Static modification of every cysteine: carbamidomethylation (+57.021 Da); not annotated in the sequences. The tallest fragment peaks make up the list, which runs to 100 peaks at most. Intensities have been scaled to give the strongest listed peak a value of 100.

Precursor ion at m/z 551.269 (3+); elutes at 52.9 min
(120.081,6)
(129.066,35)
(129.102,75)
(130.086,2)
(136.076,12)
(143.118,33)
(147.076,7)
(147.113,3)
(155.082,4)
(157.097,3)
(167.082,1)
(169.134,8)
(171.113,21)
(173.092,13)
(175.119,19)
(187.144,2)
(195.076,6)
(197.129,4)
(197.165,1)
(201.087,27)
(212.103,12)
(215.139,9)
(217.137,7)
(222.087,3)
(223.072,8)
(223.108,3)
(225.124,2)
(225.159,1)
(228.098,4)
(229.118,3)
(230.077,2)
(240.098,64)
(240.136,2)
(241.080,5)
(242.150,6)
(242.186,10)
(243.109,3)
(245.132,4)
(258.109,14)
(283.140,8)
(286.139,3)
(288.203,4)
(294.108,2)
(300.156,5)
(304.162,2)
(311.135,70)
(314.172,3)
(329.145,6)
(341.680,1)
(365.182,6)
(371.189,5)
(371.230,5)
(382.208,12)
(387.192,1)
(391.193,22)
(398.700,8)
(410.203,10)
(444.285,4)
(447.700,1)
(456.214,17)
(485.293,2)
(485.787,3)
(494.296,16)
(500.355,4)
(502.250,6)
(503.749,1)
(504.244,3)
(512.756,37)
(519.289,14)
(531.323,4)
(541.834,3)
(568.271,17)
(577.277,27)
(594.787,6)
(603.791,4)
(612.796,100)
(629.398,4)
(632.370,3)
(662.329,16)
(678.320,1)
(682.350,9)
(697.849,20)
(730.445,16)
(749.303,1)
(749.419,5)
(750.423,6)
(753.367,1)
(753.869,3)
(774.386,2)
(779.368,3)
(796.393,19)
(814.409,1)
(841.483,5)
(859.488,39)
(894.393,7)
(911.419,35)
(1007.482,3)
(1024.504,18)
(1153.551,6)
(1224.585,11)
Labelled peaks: [(175.119, "y(1)"), (304.162, "y(2)"), (391.193, "y(3)"), (519.289, "y(4)"), (682.350, "y(5)"), (341.680, "y(5)^2"), (796.393, "y(6)"), (398.700, "y(6)^2"), (911.419, "y(7)"), (456.214, "y(7)^2"), (1024.504, "y(8)"), (512.756, "y(8)^2"), (1153.551, "y(9)"), (577.277, "y(9)^2"), (1224.585, "y(10)"), (612.796, "y(10)^2"), (662.329, "y(11)^2"), (697.849, "y(12)^2"), (258.109, "b(2)"), (329.145, "b(3)"), (779.368, "y(6)-17"), (894.393, "y(7)-17"), (447.700, "y(7)-17^2"), (1007.482, "y(8)-17"), (503.749, "y(8)-18^2"), (504.244, "y(8)-17^2"), (568.271, "y(9)-18^2"), (603.791, "y(10)-18^2"), (753.367, "y(13)-17^2"), (240.098, "b(2)-18"), (241.080, "b(2)-17"), (311.135, "b(3)-18"), (410.203, "b(4)-18"), (143.118, "AV-28 internal"), (171.113, "AV internal"), (173.092, "AE-28 internal"), (201.087, "AE internal"), (229.118, "ID internal"), (230.077, "DN internal"), (242.150, "AVA internal"), (300.156, "VAE internal"), (314.172, "AEI internal"), (136.076, "Imm-Y")]
First choice: EQAVAEIDNYKSER [99%]
Molecular formula: C69H110N20O27 | Calculated mass: 1650.7849 Da | Share of listed intensity explained: 64% | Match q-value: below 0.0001

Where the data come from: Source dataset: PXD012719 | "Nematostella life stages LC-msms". The biological material was derived from Nematostella vectensis. Proteins were proteolysed with trypsin. Run on Q Exactive, fragmented with HCD.